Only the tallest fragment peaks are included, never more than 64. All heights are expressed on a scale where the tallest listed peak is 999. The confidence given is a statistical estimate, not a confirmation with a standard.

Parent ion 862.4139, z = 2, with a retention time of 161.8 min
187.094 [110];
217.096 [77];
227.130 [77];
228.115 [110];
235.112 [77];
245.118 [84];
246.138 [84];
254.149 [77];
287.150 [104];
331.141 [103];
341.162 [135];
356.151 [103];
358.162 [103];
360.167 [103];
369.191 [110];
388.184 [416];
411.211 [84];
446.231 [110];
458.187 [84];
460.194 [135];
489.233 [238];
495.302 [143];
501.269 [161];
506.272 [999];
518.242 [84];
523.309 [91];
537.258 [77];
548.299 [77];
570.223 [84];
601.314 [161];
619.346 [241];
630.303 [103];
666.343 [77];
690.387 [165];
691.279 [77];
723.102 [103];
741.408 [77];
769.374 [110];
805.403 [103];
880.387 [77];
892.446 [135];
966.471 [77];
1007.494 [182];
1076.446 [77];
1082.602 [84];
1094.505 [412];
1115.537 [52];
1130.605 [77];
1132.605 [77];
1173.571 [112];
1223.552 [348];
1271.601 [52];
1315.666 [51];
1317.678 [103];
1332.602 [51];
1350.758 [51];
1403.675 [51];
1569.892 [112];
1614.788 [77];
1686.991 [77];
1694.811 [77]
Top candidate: [Gln->pyro-Glu]-QYLLESDSDALPFSR
Match confidence: 99%
Theoretical neutral mass: 1722.8101 Da
Mass error: +1.8 ppm
Explained intensity: 43%
Bonds covered: 9 of 14
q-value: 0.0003
Neutral mass: 1722.813 Da
Peak annotations:
506.272,y4
619.346,y5
690.387,y6
805.403,y7
892.446,y8
1007.494,y9
1094.505,y10
1223.552,y11
388.184,b3
501.269,b4
630.303,b5
245.118,y2-NH3

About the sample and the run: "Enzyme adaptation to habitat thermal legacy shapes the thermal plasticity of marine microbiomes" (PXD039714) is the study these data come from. Experimental condition: organism: marine sediment microbial community; material: marine sediment proteome. Proteins were cut into peptides with trypsin. Which instrument? TripleTOF 5600.